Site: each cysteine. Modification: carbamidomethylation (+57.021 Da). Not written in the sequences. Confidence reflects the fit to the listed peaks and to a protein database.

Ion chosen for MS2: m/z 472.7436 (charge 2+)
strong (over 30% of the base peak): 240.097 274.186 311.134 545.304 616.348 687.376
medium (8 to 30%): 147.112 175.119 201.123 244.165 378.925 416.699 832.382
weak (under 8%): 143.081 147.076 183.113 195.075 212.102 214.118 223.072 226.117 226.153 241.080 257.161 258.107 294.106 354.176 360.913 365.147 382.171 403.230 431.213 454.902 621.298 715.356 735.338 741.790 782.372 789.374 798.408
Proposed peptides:
1. EQAAAAEVR (firm, 99%)
Mods: none; Theoretical neutral mass: 943.4723 Da; Precursor mass error: +0.4 ppm; Explained intensity: 68%; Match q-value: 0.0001
Fragment assignments: 687.376: y7, 545.304: y5, 240.097: b2-18, 311.134: b3-18, 616.348: y6, 274.186: y2, 175.119: y1, 258.107: b2, 382.171: b4-18, 257.161: y2-17, 403.230: y3, 798.408: y8-17, 241.080: b2-17, 143.081: int. AA, 214.118: int. AAA

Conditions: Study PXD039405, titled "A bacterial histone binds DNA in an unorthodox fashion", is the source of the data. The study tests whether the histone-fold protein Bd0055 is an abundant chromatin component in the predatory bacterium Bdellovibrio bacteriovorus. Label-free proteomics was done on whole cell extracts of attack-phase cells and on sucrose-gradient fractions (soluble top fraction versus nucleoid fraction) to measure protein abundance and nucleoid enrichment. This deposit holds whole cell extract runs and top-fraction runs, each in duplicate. Experimental condition: organism: Bdellovibrio bacteriovorus; material: cells; extract: whole cell extract; method: Q Exactive, HCD, 120 min gradient. Protease used: trypsin. Ion dissociation was performed by HCD.